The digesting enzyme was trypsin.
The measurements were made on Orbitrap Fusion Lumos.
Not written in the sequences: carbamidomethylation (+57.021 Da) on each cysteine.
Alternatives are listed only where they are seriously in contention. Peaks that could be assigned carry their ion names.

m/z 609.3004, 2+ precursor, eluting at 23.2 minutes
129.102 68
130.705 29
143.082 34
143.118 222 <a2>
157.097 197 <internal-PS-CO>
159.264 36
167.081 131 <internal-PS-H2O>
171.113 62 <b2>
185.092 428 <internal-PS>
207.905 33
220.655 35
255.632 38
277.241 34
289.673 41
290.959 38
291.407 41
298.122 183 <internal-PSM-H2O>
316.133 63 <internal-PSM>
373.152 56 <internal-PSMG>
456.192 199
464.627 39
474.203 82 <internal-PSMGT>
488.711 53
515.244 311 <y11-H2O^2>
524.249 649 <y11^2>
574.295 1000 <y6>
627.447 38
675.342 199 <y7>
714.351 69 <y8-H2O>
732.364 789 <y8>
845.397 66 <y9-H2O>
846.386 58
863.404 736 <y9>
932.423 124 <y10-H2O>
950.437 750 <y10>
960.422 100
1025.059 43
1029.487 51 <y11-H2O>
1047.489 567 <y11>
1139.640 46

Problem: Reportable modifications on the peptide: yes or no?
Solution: Negative.

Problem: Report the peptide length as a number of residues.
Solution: Length: 13 residues.

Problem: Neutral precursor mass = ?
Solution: 1216.586 Da, found by subtracting 1.00728 from the m/z and multiplying the difference by 2.

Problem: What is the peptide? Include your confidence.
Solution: AVPSMGTPTGGSR 0.99

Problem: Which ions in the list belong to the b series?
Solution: b2.

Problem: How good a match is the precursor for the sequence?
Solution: m/z (calc) = 609.3008; error = -0.6 ppm.